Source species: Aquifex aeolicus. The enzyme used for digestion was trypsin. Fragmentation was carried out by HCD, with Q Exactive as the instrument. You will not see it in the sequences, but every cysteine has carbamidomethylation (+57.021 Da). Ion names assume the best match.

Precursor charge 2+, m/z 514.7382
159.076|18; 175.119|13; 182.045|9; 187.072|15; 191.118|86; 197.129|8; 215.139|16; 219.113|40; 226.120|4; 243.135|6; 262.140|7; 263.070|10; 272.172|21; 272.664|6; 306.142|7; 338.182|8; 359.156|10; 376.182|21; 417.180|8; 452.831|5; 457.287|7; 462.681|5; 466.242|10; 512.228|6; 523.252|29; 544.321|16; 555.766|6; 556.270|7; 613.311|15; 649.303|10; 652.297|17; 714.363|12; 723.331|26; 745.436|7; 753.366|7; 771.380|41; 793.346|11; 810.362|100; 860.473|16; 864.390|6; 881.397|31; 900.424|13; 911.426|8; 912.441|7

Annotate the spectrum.
262.14 (y2 +DK); 376.18 (y3 +N); 523.25 (y4 +F); 652.30 (y5 +E); 723.33 (y6 +A); 810.36 (y7 +S); 881.40 (y8 +A); 219.11 (b2 +FA); 306.14 (b3 +S); 359.16 (y3-NH3); 793.35 (y7-NH3); 191.12 (a2); 159.08 (internal AS)

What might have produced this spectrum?
FASAEFNDK, confident, 99%
Looks chimeric with: GAEGTFQYR, 2+, precursor 514.74. Ions: 175.12 (y1); 338.18 (y2); 466.24 (y3); 613.31 (y4); 771.38 (y6); 900.42 (y7)